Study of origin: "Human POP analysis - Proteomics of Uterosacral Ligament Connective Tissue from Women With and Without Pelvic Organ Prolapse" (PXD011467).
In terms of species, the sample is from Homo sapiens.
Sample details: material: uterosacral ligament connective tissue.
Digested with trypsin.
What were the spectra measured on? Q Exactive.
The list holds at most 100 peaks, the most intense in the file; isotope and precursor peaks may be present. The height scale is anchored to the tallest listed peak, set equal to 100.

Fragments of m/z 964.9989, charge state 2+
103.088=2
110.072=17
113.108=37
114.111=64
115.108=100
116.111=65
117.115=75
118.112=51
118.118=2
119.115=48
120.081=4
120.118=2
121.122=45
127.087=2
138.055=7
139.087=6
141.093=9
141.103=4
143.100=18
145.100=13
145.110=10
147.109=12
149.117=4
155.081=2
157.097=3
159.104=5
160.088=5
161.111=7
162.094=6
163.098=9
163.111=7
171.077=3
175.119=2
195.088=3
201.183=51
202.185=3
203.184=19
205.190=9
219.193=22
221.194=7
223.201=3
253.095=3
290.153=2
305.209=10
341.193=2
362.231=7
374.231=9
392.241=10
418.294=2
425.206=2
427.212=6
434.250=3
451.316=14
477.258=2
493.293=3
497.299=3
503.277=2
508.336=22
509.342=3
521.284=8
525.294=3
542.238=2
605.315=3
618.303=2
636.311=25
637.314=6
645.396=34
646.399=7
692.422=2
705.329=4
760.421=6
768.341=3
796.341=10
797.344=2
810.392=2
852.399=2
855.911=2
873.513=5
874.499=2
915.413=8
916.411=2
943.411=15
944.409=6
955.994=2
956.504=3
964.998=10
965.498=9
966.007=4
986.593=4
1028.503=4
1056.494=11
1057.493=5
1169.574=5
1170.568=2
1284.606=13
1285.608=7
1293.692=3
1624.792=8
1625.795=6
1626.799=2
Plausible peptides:
1. [iTRAQ8plex]-SEDC[Carbamidomethyl]FILDHGK[iTRAQ8plex] [confident]
Modifications: an iTRAQ 8-plex tag on the N-terminus, carbamidomethylation on C4 and an iTRAQ 8-plex tag on K11; Intensity explained: 70%; Observed mass: 1927.983 Da; Residues the ladder does not order: none
Ion assignments: y1 (451.316), y2 (508.336), y3 (645.396), y4 (760.421), y5 (873.513), y6 (986.593), y8 (1293.692), b1 (392.241), b2 (521.284), b3 (636.311), b4 (796.341), b5 (943.411), b6 (1056.494), b7 (1169.574), b8 (1284.606), b2-H2O (503.277), b3-H2O (618.303), a2 (493.293), a4 (768.341), a5 (915.413), a6 (1028.503), precursor-H2O(2+) (955.994), precursor(2+) (964.998), immonium H (110.072), tag ion (305.209), reporter (113.108), reporter (114.111), reporter (115.108), reporter (116.111), reporter (117.115), reporter (118.112), reporter (118.118), reporter (119.115), reporter (120.118), reporter (121.122), y2 M+1 (509.342), b3 M+1 (637.314), y3 M+1 (646.399), b4 M+1 (797.344), a5 M+1 (916.411), b5 M+1 (944.409), precursor-H2O(2+) M+1 (956.504), precursor(2+) M+1 (965.498), precursor(2+) M+2 (966.007), b6 M+1 (1057.493), b7 M+1 (1170.568), b8 M+1 (1285.608)